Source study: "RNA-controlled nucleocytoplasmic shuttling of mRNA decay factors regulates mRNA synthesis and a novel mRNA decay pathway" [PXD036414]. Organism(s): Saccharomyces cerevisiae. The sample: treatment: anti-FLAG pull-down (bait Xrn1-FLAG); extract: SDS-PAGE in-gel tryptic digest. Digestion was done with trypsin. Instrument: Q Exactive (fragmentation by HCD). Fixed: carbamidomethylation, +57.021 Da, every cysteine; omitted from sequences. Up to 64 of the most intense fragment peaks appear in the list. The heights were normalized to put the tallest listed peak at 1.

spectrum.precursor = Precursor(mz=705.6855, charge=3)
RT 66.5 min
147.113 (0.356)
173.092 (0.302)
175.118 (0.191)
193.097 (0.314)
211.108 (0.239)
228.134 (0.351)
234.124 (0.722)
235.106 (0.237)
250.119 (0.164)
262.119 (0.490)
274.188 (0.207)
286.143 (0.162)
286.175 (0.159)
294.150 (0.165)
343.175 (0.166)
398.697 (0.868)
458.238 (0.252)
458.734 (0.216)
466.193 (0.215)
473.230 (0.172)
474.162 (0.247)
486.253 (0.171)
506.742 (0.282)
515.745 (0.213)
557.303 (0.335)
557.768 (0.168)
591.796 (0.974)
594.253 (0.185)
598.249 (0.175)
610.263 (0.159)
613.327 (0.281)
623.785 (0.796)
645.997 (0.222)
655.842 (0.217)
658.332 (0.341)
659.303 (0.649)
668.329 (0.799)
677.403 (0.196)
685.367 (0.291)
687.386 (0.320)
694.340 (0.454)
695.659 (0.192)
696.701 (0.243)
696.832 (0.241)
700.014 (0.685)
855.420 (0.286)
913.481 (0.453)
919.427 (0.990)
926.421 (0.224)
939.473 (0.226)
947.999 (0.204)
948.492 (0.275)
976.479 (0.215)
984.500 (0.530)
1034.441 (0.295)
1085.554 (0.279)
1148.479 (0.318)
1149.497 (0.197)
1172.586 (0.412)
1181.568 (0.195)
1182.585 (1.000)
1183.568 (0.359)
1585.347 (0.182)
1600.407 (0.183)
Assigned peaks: 147.113 = y_1+, 250.119 = a_2+, 398.697 = b_6++, 506.742 = b_8-H2O++, 515.745 = b_8++, 557.303 = y_5+, 623.785 = b_10++, 659.303 = b_11++, 668.329 = b_5+, 685.367 = y_6+, 700.014 = p-NH3+++, 926.421 = b_7-NH3+, 984.500 = y_9+, 1085.554 = y_10+, 1172.586 = y_11+
Candidate: NYRPHQFSTDALQHSSVK
Match confidence: 99%
Mods: none
Molecular formula: C92H139N29O29
Monoisotopic mass: 2114.0293 Da
Precursor error: +2.5 ppm
From protein: Pre-rRNA-processing protein ESF1 (ESF1, Q06344)
Position in protein: 316-333
Species: Saccharomyces cerevisiae
Observed mass: 2114.035 Da
Order not fixed by the main ion series: N1-H5, H14-V17